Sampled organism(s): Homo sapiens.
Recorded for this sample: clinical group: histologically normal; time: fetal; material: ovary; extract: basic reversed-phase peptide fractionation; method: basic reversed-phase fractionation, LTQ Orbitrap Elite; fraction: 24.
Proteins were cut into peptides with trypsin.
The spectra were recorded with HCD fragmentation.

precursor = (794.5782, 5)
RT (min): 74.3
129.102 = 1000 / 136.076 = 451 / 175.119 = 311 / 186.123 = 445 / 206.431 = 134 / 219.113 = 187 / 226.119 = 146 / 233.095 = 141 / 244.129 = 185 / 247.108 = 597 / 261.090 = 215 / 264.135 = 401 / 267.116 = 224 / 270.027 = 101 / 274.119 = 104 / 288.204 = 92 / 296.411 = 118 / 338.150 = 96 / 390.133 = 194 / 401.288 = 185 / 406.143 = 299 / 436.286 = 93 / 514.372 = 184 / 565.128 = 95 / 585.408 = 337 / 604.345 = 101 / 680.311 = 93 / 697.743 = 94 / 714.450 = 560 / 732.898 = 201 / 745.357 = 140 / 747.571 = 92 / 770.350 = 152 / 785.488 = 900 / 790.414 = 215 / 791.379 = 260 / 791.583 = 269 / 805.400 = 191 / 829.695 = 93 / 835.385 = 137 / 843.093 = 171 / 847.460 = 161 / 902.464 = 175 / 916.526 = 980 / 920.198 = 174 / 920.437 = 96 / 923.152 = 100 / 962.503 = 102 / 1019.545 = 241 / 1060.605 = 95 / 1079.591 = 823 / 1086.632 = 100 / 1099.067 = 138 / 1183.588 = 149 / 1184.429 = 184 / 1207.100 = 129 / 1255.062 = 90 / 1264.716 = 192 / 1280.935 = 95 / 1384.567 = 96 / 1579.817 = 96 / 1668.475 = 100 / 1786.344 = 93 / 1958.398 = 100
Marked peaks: 175.119 y1; 288.204 y2; 401.288 y3; 514.372 y4; 585.408 y5; 714.450 y6; 785.488 y7; 916.526 y8; 1079.591 y9; 604.345 y10^2; 1264.716 y11; 732.898 y13^2; 1579.817 y14; 790.414 y14^2; 1099.067 y19^2; 1207.100 y21^2; 923.152 y24^3; 1280.935 y32^3; 902.464 y16-H2O^2; 274.119 b2-H2O; 406.143 b3-NH3; 1184.429 b9-H2O; 264.135 a2; 186.123 internal-GK; 233.095 internal-ME-CO; 244.129 internal-DK; 261.090 internal-ME; 390.133 internal-MEE; 136.076 Imm-Y
Interpretation: QYMEEENYDKIISEC[+57.0215]SKEIDAEGKYMAEALLLR
Confidence: 99%
Also possible: none
Mods: carbamidomethylation on C15; Theoretical neutral mass: 3967.8530 Da; Precursor mass error: +0.4 ppm; Bonds covered: 17 of 32; Protein match: Mitochondrial import receptor subunit TOM70 (TOMM70, O94826); Protein's organism: Homo sapiens; Neutral mass: 3967.855 Da